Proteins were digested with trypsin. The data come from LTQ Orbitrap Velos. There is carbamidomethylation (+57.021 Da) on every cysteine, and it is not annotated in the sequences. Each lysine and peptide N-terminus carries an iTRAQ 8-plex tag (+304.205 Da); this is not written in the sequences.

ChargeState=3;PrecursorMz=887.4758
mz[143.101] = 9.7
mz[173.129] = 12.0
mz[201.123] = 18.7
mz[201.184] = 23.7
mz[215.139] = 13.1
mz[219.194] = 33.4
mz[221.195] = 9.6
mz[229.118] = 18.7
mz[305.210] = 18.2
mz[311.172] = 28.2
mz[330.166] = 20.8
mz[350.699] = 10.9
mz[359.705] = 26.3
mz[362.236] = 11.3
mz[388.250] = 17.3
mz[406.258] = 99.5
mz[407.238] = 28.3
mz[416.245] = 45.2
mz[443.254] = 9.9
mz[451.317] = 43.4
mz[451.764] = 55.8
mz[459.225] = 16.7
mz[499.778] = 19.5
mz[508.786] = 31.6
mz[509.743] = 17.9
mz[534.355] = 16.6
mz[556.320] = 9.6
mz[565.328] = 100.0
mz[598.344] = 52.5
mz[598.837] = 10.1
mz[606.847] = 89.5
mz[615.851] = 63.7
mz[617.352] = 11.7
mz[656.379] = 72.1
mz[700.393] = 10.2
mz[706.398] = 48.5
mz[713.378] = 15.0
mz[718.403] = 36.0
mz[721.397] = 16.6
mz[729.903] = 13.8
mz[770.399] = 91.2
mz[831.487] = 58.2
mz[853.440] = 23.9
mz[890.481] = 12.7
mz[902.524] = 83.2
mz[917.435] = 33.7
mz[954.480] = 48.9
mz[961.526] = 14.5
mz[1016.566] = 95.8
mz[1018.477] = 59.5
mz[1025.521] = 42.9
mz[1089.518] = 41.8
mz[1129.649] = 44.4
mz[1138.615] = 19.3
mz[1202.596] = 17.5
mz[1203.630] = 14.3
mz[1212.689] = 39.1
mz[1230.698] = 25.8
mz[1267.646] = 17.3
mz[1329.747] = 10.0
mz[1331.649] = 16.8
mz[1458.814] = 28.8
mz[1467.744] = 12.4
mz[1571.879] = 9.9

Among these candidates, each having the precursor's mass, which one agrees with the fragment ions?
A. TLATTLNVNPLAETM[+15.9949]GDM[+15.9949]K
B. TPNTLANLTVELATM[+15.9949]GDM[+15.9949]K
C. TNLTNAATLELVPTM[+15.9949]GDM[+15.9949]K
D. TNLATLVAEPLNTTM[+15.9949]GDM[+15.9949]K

TPNTLANLTVELATM[+15.9949]GDM[+15.9949]K, option B. Match counts for b and y ions: 11 for A, 22 for B, 9 for C and 9 for D.

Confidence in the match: 99%
Assigned peaks:
451.317 → y1
598.344 → y2
713.378 → y3
770.399 → y4
917.435 → y5
459.225 → y5(2+)
1018.477 → y6
509.743 → y6(2+)
1089.518 → y7
1202.596 → y8
1331.649 → y9
406.258 → b1
617.352 → b3
718.403 → b4
831.487 → b5
902.524 → b6
1016.566 → b7
1129.649 → b8
1230.698 → b9
1329.747 → b10
1458.814 → b11
1571.879 → b12
534.355 → y2-CH4SO
706.398 → y4-CH4SO
853.440 → y5-CH4SO
954.480 → y6-CH4SO
1025.521 → y7-CH4SO
1267.646 → y9-CH4SO
700.393 → b4-H2O
1212.689 → b9-H2O
173.129 → int(TV-CO)
201.123 → int(TV)
215.139 → int(TL)
229.118 → int(VE)
330.166 → int(TVE)
305.210 → intact tag